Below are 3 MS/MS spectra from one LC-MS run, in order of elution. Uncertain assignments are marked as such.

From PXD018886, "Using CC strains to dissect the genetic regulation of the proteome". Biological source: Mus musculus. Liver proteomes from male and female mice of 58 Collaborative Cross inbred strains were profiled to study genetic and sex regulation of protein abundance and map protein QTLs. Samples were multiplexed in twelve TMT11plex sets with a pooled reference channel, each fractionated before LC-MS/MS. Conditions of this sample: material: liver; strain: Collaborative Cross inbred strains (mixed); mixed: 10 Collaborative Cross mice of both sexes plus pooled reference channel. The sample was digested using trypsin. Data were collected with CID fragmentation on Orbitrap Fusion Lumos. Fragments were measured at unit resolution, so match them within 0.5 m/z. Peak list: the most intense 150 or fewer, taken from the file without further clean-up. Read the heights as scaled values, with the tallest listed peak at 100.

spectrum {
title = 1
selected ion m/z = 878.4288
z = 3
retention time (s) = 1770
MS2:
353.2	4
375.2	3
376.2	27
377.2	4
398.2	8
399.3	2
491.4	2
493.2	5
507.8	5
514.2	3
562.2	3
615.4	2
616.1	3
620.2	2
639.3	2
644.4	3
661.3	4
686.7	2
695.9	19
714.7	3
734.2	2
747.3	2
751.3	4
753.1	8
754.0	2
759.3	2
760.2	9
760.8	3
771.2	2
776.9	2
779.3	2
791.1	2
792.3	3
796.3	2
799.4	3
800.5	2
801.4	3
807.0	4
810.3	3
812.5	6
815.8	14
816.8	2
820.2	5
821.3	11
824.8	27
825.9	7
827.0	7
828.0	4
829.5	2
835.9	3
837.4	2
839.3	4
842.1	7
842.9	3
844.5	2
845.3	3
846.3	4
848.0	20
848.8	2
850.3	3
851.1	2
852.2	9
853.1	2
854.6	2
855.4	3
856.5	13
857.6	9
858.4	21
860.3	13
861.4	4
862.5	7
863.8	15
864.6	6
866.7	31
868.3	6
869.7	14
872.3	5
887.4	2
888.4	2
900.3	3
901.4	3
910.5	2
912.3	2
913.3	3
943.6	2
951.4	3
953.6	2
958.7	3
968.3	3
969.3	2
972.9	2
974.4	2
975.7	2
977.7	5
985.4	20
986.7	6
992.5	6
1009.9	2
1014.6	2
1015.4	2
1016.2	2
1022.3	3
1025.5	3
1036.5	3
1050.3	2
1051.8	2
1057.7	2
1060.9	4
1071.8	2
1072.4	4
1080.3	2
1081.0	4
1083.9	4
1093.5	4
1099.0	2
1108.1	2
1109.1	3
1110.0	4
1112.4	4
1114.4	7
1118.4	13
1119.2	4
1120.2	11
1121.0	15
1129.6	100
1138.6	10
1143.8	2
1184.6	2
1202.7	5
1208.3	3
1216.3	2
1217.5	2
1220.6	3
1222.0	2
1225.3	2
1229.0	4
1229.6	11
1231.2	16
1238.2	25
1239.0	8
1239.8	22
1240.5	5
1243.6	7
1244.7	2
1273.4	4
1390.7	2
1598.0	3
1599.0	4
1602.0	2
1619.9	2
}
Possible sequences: unidentified

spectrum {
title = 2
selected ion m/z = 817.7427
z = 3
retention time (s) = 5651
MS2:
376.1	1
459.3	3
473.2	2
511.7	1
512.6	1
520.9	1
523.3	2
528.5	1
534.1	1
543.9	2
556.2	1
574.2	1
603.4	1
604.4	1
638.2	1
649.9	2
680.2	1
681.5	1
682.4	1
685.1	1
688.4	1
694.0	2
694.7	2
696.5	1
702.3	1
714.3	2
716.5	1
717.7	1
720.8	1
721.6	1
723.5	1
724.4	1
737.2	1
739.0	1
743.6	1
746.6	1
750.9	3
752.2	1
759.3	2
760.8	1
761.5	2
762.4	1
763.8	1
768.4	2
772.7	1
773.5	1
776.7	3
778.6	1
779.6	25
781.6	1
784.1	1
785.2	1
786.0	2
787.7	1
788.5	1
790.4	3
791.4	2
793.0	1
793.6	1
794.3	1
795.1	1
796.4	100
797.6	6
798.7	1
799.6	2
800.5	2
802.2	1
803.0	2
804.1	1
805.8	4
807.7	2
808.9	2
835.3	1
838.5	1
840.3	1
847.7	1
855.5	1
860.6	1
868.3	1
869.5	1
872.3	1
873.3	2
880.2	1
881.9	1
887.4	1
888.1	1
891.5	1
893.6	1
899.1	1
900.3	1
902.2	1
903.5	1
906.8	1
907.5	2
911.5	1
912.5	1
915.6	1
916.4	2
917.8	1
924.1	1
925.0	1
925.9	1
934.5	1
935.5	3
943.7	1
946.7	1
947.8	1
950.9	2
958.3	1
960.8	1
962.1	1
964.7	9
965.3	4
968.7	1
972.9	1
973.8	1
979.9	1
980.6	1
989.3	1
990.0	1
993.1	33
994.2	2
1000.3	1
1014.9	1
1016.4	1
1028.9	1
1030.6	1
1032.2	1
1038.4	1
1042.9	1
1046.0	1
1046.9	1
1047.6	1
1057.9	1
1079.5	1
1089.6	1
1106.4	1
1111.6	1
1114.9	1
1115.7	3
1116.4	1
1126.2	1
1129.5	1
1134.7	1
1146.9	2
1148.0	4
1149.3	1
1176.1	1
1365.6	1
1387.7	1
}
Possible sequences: no confident match

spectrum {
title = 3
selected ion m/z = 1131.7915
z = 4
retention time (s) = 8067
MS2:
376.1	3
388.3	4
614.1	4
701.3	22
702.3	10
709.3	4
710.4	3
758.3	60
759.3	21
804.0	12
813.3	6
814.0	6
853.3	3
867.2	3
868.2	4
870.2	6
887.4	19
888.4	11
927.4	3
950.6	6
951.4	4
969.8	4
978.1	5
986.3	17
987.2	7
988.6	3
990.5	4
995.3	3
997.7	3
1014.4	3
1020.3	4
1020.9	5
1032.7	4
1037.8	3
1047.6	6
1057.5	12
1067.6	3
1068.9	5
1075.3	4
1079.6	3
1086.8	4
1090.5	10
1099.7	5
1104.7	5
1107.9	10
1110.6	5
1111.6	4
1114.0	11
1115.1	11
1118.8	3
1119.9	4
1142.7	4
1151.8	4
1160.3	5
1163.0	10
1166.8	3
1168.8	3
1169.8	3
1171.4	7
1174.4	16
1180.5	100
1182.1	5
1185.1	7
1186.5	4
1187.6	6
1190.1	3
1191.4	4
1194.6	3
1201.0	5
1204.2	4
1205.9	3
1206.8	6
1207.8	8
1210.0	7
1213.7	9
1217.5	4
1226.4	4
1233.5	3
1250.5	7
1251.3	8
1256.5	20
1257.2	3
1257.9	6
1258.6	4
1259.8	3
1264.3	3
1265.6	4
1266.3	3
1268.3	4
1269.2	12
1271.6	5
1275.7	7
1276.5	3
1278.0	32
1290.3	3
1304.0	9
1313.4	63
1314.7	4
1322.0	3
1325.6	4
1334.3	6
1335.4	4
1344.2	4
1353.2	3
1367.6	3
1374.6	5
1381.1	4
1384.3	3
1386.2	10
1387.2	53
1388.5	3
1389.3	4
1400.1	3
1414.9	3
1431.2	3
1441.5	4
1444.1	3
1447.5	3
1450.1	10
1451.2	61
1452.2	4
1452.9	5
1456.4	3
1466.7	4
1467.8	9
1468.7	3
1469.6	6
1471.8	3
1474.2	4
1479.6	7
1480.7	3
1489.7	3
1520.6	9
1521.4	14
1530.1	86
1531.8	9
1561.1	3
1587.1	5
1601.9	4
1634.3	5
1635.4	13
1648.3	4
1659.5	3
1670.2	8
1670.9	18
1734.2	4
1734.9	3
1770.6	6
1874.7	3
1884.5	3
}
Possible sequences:
* [TMT6plex]-EMQENDASMQNVVFDYLHATAFQGTPLAQAVEGPSENVR picked at isotope +1 | strong, 85%
Calculated monoisotopic mass: 4522.1372 Da
Matched intensity: 20%
Residues the ladder does not order: E1-F22, G24-T25, P26-L27, A28-Q29, P34-R39
Ion assignments:
y6+ 701.3
y7+ 758.3
y8+ 887.4
y9+ 986.3
y10+ 1057.5
y12+ 1256.5
y14+ 1466.7
b22++ 1386.2
b23++ 1450.1
b12++ or y16-H2O++ 804.0
b21-NH3++ or b21-H2O++ 1304.0
b25-NH3++ or b25-H2O++ 1520.6
y6+ isotope 702.3
y7+ isotope 759.3
y8+ isotope 888.4
y9+ isotope 987.2